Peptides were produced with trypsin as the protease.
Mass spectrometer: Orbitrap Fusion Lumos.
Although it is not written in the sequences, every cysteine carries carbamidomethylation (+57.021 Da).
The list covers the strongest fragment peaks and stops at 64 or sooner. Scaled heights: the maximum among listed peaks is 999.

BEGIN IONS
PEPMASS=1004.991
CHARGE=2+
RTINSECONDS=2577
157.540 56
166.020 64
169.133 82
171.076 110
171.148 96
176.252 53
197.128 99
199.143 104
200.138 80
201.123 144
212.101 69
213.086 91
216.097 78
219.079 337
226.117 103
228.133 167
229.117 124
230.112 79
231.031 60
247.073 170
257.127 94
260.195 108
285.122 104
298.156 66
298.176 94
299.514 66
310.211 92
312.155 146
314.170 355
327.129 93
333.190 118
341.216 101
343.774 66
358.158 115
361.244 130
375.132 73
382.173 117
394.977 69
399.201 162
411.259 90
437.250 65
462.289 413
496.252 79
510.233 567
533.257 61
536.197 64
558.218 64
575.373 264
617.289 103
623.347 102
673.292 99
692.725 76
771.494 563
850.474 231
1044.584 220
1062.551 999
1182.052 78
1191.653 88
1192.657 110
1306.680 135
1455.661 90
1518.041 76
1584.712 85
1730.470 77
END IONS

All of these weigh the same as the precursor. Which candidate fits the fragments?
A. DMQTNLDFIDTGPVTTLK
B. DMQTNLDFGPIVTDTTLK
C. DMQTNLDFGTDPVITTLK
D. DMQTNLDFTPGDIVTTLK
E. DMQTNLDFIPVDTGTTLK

DMQTNLDFGTDPVITTLK, choice C. Looking at matched b and y ions, we get 8 for A, 8 for B, 10 for C, 8 for D and 8 for E.

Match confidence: very high
Fragment annotation: 260.20 y2, 361.24 y3, 462.29 y4, 575.37 y5, 771.49 y7, 1044.58 y10, 1191.65 y11, 1306.68 y12, 247.07 b2, 375.13 b3, 219.08 a2, 310.21 int PVI, 312.16 int DPV, 411.26 int PVIT, 1192.66 y11 M+1